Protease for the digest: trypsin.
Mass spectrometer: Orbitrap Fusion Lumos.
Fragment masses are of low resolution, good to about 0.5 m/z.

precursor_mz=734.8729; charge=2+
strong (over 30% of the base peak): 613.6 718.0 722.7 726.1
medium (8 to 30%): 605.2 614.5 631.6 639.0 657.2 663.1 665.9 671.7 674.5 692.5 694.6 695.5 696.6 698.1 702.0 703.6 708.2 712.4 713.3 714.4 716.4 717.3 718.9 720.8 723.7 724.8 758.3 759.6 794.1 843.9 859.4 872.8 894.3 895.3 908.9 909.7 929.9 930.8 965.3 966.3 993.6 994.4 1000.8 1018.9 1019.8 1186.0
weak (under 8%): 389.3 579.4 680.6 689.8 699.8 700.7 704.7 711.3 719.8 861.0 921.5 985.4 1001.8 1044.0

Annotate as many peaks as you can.
* 389.3 = y3
* 579.4 = b5-H2O
* 613.6 = y10++
* 726.1 = parent-H2O++
* 759.6 = y6

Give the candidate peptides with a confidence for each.
ENPQQLQELVDR, 99%